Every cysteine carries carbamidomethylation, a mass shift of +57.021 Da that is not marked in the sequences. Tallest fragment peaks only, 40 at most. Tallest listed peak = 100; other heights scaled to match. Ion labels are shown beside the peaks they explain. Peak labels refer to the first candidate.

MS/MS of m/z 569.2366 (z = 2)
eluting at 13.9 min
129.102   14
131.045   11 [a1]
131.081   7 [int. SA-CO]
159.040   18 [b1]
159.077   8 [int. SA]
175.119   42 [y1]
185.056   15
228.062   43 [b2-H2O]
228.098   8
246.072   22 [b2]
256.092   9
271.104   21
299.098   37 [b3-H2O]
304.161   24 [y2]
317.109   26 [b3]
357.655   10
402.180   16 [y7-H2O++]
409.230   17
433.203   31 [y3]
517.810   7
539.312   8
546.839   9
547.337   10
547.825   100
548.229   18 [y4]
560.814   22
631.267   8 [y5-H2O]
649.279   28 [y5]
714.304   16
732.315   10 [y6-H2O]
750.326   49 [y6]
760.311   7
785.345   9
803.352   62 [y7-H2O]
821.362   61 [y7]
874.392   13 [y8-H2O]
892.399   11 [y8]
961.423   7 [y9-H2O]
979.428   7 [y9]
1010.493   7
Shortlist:
1. (+43.01)-DSAATTDEER 99%
Mass error: +0.4 ppm; Intensity explained: 66%; Bond coverage: 9 of 9; Protein match: DNA damage-binding protein 1 (DDB1, Q16531); Protein's organism: Homo sapiens; Stretches of unproven order: none

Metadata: Sample origin: Homo sapiens. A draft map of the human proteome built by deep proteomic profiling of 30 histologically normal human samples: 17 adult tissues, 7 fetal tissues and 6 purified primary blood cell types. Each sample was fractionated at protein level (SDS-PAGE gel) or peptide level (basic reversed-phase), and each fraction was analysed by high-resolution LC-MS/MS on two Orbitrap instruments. Recorded for this sample: clinical group: histologically normal; time: adult; material: CD4+ T cells; extract: basic reversed-phase peptide fractionation; method: basic reversed-phase fractionation, LTQ Orbitrap Elite; fraction: 20. Digestion protease: trypsin. MS2 fragmentation method: HCD.